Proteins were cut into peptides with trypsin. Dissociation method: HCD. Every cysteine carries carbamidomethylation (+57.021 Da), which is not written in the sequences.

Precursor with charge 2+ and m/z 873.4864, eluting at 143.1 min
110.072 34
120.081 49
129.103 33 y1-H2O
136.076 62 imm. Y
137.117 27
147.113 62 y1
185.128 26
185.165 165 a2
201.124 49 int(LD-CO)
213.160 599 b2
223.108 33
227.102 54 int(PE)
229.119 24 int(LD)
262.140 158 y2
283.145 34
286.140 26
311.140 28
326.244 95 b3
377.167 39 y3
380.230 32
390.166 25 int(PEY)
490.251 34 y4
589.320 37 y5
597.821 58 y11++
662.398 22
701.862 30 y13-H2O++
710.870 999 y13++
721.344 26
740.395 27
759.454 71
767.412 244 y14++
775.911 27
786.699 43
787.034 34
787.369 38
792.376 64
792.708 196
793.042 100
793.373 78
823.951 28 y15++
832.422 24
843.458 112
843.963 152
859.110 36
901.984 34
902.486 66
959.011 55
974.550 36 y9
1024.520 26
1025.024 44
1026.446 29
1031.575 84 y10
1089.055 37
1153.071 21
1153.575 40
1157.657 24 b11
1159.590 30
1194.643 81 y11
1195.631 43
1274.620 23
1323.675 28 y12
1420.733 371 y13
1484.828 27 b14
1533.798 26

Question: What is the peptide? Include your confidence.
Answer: VLLPEYGGTKVVLDDK
Conf.: very strong

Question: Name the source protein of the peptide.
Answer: 10 kDa heat shock protein, mitochondrial (HSPE1, P61604), residues 71 to 86.

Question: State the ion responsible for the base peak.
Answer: Ion: y13++. m/z: 710.870. Corresponds to the last 13 residues (PEYGGTKVVLDDK), charge 2+.

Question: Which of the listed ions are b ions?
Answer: b2, b3, b11 and b14.

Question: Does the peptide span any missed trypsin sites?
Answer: Number missed: 1, directly after K10.